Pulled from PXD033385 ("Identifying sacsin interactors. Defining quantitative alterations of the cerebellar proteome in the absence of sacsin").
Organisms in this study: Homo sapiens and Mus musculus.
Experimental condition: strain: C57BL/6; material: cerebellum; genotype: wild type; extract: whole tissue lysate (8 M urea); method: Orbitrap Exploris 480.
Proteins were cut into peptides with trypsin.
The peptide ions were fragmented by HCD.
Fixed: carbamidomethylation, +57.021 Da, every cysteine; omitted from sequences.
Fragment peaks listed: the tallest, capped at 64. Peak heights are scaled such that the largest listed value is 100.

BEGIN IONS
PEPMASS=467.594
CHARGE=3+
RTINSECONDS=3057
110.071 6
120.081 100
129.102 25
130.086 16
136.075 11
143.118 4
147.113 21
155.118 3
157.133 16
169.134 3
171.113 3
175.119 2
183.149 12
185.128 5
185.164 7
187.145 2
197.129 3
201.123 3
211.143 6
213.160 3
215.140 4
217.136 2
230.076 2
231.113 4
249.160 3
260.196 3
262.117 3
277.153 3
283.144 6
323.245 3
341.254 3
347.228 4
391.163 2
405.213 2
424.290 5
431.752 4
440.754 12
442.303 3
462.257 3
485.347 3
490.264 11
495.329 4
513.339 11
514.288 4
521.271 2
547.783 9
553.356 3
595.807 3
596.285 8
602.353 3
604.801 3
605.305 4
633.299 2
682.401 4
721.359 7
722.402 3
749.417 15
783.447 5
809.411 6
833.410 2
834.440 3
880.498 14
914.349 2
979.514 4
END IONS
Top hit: PLYFPTELHRK
Est. probability: 99%
Modifications: none
Monoisotopic mass: 1399.7612 Da
Share of listed intensity explained: 55%
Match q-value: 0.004
From protein: Heme oxygenase 2 (Hmox2, O70252)
Location: 95-105
Species: Mus musculus
Neutral mass: 1399.760 Da
Residues the ladder does not order: P1-L2, L8-R10
Fragment annotation:
110.07 → imm. H
120.08 → imm. F
129.10 → y1-H2O
130.09 → y1-NH3
136.08 → imm. Y
147.11 → y1
183.15 → a2
211.14 → b2
249.16 → internal-LY-CO
277.15 → internal-LY
431.75 → y7-H2O(2+)
440.75 → y7(2+)
514.29 → y8(2+)
521.27 → b4
553.36 → y4
682.40 → y5
783.45 → y6
880.50 → y7